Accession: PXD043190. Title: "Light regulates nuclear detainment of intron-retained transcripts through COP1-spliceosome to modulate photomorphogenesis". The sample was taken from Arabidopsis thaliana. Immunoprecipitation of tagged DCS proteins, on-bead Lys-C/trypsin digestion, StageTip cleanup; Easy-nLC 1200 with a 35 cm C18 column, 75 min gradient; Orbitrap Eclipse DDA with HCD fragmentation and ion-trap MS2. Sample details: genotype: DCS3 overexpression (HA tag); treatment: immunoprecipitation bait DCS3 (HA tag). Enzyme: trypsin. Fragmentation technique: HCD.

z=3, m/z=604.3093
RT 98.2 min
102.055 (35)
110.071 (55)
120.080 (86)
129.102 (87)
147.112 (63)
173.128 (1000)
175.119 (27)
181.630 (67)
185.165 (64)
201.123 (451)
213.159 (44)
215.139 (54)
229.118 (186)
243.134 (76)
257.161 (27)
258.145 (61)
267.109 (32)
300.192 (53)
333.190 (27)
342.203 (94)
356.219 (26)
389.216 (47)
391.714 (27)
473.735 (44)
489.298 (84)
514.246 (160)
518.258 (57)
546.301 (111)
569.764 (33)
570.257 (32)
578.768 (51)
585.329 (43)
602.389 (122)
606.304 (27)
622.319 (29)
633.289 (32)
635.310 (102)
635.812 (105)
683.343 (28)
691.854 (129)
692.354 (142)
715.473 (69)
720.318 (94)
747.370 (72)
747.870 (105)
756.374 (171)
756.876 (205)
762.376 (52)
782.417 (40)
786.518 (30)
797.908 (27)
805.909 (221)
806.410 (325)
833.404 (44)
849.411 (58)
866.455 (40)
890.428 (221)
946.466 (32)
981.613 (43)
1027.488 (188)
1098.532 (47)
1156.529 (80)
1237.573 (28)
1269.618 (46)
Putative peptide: SLVEIIEHGLSDENQK (99%)
Elemental formula: C77H127N21O29
Explained intensity: 81%
Bonds covered: 13 of 15
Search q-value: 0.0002
Assignments:
ion	m/z
a2+	173.128
b2+	201.123
y14++ 13C	806.410
y14++	805.909
y8+	890.428
y13++ 13C	756.876
y9+	1027.488
internal-VE	229.118
y13++	756.374
y9++	514.246
y12++ 13C	692.354
y12++	691.854
y13-NH3++	747.870
y11++ 13C	635.812
y11++	635.310
internal-LVE	342.203
y6+	720.318
y1-H2O+	129.102
y10+	1156.529
internal-EI	243.134
y13-H2O++	747.370
internal-LV-CO	185.165
y1+	147.112
y2-NH3+	258.145
y4+	518.258
Imm-H	110.071
internal-EI-CO	215.139
b3+	300.192
y10++	578.768
y3+	389.216
y11+	1269.618
y7+	833.404
internal-LV	213.159
Imm-E	102.055
y10-H2O++	569.764
internal-EH	267.109
y5+	633.289
y10-NH3++	570.257
y12-NH3++	683.343
y2-H2O+	257.161
internal-EII	356.219
Likely also present: DDLKLPTDEALLTQLK, charge 3, m/z 605.00; its peaks: b5+ 585.329, y5+ 602.389, y6+ 715.473, b10+ 1098.532